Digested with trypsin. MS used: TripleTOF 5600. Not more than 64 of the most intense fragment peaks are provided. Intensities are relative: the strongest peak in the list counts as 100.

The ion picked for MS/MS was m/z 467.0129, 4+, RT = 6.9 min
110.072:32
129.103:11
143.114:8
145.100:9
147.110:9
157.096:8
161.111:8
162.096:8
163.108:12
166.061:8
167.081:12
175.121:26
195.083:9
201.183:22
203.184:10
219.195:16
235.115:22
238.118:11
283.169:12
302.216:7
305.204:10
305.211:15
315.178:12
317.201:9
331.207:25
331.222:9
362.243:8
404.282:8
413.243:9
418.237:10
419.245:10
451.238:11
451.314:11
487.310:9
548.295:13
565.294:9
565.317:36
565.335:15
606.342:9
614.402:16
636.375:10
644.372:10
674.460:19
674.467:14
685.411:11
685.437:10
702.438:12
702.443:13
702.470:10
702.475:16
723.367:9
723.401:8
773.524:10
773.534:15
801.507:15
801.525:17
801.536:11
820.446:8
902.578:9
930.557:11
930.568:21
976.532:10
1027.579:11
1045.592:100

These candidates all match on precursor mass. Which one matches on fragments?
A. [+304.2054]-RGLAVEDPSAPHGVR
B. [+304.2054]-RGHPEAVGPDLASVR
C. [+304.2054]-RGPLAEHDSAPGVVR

Candidate A. Looking at matched b and y ions, we get 11 for A, 1 for B and 2 for C.

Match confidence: 0.99
Fragment matches: imm. H = 110.072, internal GV-CO = 129.103, internal GV = 157.096, y1+ = 175.121, internal PH = 235.115, y5++ = 283.169, whole tag = 305.211, y3+ = 331.207, internal LAVE = 413.243, y4-NH3+ = 451.238, y5-NH3+ = 548.295, y5+ = 565.317, b9-H2O++ = 606.342, b3-NH3+ = 614.402, y6+ = 636.375, a4+ = 674.460, b4-NH3+ = 685.437, b4+ = 702.443, y7+ = 723.401, a5+ = 773.534, b5+ = 801.525, y8+ = 820.446, a6+ = 902.578, b6+ = 930.568, b7-H2O+ = 1027.579, b7+ = 1045.592